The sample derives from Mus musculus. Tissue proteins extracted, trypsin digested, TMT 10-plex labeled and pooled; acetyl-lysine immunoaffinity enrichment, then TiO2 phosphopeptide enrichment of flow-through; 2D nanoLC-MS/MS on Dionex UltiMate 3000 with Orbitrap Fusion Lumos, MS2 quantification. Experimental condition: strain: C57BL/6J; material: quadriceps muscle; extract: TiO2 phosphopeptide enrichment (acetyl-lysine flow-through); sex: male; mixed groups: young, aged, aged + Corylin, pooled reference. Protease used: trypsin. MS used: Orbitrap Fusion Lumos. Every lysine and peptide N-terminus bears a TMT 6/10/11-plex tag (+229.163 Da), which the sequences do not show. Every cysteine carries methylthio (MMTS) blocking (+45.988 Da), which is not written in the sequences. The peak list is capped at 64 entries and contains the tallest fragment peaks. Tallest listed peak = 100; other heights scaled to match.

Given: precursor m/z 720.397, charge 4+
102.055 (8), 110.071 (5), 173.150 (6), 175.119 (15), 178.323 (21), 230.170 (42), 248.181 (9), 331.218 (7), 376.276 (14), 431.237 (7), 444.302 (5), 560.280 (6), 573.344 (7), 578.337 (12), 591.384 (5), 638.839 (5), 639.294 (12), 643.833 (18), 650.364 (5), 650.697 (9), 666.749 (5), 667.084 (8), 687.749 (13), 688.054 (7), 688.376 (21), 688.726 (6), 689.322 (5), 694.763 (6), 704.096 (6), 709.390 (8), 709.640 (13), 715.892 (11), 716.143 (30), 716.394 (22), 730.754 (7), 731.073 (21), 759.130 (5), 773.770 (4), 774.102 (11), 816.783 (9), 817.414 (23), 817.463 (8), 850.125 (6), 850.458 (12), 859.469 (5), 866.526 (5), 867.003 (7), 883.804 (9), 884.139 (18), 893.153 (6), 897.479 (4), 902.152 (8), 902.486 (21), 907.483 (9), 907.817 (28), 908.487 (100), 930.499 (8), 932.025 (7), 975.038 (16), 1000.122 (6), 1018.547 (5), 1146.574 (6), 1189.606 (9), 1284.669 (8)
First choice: TLEDQ[Deamidated]LSEVKTKEEEQQR - secure, 99%
PTMs: deamidation on Q5
Elemental formula: C114[13C]12H211N28[15N]3O44
Theoretical neutral mass: 2877.5540 Da
Bonds covered: 14 of 17
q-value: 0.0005
From protein: Myosin-4 (Myh4, Q5SX39)
Position in protein: 1255-1272
Protein's organism: Mus musculus
Observed mass: 2877.559 Da
Fragment assignments: {"102.06": "immonium E", "175.12": "y1", "230.17": "cleaved tag", "331.22": "b1", "431.24": "y3", "444.30": "b2", "560.28": "y4", "573.34": "b3", "578.34": "y10^3", "638.84": "y8^2", "650.36": "y12^3", "650.70": "y12^3 isotope", "688.05": "y13^3", "688.38": "b4", "689.32": "y5", "715.89": "precursor-H2O^4", "716.14": "precursor-NH3^4", "716.39": "precursor-NH3^4 isotope", "730.75": "b13^3", "731.07": "y14^3", "773.77": "b14^3", "774.10": "b14^3 isotope", "816.78": "b15^3", "817.41": "b5", "817.46": "y9^2", "850.13": "y17^3", "850.46": "y17^3 isotope", "859.47": "b16^3", "867.00": "y10^2", "902.15": "b17^3", "902.49": "b17^3 isotope", "930.50": "b6", "975.04": "y12^2", "1146.57": "b8"}